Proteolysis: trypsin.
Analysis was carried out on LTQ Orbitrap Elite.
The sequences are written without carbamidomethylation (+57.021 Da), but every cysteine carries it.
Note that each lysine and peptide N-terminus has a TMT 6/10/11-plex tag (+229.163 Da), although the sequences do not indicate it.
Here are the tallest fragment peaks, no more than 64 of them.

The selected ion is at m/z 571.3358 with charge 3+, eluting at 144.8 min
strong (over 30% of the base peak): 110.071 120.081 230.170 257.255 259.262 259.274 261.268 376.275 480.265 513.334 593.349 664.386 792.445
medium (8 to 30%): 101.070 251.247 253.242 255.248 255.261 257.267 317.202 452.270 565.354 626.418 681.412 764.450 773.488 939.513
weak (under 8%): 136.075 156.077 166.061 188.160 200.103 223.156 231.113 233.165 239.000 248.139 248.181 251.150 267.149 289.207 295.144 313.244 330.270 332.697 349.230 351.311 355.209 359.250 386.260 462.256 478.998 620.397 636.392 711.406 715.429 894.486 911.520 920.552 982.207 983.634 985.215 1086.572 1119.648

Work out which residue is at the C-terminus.
Lysine, K.

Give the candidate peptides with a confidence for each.
SYIAQFFLHK [99%]

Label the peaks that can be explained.
Q immonium = 101.07, H immonium = 110.07, F immonium = 120.08, Y immonium = 136.08, internal AQ = 200.10, internal LH-CO = 223.16, whole tag = 230.17, internal LH = 251.15, internal FF-CO = 267.15, a1 = 289.21, internal FF = 295.14, b1 = 317.20, y1-NH3 = 359.25, y1 = 376.28, a2 = 452.27, b2-H2O = 462.26, b2 = 480.27, y2 = 513.33, a3 = 565.35, b3 = 593.35, y3 = 626.42, a4 = 636.39, b4 = 664.39, a5 = 764.45, y4 = 773.49, b5 = 792.45, a6 = 911.52, y5 = 920.55, b6 = 939.51, b7 = 1086.57, y7 = 1119.65